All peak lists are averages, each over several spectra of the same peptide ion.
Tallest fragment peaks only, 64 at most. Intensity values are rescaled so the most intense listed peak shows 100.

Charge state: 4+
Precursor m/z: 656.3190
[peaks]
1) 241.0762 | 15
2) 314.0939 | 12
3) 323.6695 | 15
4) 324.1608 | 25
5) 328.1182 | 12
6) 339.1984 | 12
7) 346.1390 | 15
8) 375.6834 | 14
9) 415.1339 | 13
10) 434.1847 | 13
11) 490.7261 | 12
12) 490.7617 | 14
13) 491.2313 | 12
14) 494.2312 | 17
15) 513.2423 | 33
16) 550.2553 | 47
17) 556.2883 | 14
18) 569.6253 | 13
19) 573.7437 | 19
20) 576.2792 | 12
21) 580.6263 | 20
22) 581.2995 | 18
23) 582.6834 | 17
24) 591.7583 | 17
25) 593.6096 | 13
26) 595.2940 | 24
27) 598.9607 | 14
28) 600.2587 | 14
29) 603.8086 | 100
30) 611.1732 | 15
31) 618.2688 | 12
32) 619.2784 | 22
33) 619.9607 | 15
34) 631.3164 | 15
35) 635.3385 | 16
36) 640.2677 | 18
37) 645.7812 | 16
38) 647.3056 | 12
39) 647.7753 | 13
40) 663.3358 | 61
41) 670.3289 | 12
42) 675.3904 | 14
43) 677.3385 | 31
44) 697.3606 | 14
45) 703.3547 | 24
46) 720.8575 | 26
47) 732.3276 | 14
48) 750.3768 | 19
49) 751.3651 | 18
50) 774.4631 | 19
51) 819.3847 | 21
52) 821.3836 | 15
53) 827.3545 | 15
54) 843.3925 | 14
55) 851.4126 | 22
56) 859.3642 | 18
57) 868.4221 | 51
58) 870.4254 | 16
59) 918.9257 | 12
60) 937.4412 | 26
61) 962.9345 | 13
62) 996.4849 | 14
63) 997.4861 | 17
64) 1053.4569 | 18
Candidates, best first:
* SHVPEISSTDESFPLQGNAISNHR (confident)
Modifications: none
Formula: C111H172N34O40
Calculated monoisotopic mass: 2621.2470 Da
Matched intensity: 48%
Backbone bonds with an ion: 12 of 23
Labelled peaks: 324.16 [b3], 339.20 [internal PLQ], 375.68 [b7^2], 513.24 [y4], 550.26 [b5], 581.30 [internal PLQGNA], 591.76 [b11^2], 595.29 [y11-NH3^2], 603.81 [y11^2], 635.34 [a6], 663.34 [b6], 677.34 [y12^2], 697.36 [y6], 720.86 [y13^2], 750.38 [b7], 819.38 [b8-H2O], 851.41 [y8-NH3], 868.42 [y8], 996.48 [y9], 997.49 [y9 isotope], 1053.46 [b10]

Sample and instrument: Material from Zea mays was analysed. Fragmentation was carried out by CID.